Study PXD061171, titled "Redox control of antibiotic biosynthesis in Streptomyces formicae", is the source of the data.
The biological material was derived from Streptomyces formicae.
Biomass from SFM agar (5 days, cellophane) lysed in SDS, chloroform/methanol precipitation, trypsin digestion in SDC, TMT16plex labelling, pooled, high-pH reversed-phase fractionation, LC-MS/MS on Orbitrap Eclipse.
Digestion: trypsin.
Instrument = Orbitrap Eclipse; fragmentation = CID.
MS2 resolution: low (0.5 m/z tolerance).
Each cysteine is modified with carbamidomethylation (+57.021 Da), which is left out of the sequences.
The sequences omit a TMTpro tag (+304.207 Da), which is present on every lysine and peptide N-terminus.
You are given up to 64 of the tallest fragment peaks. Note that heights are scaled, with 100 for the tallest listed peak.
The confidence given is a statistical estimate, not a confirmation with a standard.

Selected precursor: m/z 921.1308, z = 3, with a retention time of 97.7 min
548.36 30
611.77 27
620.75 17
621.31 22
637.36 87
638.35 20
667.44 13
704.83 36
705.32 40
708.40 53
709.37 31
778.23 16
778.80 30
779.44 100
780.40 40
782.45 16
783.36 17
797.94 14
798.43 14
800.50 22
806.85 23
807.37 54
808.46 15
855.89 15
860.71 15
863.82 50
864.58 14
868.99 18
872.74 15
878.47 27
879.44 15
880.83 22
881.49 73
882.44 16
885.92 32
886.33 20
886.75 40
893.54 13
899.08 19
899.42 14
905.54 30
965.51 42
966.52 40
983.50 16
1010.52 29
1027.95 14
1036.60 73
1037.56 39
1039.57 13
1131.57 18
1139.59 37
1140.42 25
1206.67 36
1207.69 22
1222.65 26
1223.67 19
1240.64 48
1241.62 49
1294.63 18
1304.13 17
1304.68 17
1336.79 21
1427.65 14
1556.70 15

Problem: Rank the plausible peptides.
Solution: GYAADVEETWEGIASVAAPIHDR
Chance of being right: 0.99

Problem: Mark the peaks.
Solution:
ion	m/z
y5	637.36
y5 isotope	638.35
b4	667.44
y6	708.40
y6 isotope	709.37
b11²⁺	778.80
y7	779.44
y7 isotope	780.40
b5	782.45
b12-H2O²⁺	797.94
b12²⁺	807.37
b13²⁺	863.82
y8	878.47
y8 isotope	879.44
b6	881.49
b6 isotope	882.44
b14²⁺	899.08
y9	965.51
b7	1010.52
y10	1036.60
y10 isotope	1037.56
b8	1139.59
b8 isotope	1140.42
y12	1206.67
y12 isotope	1207.69
b9-H2O	1222.65
b9-H2O isotope	1223.67
b9	1240.64
b22²⁺	1294.63

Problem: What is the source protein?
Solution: Glycerol operon regulatory protein (KY5_1461, A0A291Q447), residues 185 to 207.